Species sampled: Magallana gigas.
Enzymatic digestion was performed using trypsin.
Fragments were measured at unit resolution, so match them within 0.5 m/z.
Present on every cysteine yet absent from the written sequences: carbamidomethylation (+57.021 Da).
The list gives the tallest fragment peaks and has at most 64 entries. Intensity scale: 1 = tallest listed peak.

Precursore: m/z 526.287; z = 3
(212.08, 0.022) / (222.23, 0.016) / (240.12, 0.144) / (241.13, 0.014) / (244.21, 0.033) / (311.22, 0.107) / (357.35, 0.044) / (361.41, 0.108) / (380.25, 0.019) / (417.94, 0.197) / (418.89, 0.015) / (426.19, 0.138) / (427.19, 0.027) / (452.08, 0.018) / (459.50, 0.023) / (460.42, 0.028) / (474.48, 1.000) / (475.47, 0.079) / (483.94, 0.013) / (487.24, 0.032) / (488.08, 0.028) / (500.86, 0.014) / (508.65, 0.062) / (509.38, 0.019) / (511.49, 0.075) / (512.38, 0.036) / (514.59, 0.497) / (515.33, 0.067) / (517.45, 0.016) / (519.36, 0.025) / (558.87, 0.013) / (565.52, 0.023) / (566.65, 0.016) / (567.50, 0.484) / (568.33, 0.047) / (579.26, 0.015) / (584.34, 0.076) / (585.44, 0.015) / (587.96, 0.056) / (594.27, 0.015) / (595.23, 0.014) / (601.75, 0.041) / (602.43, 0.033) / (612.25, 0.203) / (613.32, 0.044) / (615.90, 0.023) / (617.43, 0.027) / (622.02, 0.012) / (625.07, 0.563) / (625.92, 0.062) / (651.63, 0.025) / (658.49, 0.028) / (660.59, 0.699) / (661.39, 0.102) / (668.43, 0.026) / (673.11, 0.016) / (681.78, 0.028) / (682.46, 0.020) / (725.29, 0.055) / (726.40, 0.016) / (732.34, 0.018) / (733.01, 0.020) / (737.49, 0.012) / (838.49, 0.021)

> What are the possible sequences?
- EQADWLLHNIIPK 0.99

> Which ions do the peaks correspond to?
y2 +PK (244.21) | y3 +I (357.35) | y5 +NI (584.34) | y6^2+ +H (361.41) | y7^2+ +L (417.94) | y8^2+ +L (474.48) | y9^2+ +W (567.50) | y10^2+ +D (625.07) | y11^2+ +A (660.59) | b2-18 (240.12) | b3-18 (311.22) | b4-18 (426.19) | b5-18 (612.25) | y5 M+1 (585.44)

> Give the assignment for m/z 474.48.
m/z 474.48 represents y8^2+, namely the last 8 residues (LLHNIIPK), charge 2+.

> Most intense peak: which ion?
The ion observed at m/z 474.48 is y8^2+. It represents the last 8 residues (LLHNIIPK), charge 2+.

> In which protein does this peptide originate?
Adenylate cyclase type 9 (A0A8W8LAS6), residues 904 to 916 (shared; other genes: 1).

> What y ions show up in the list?
y2, y3, y5, y6, y7, y8, y9, y10 and y11.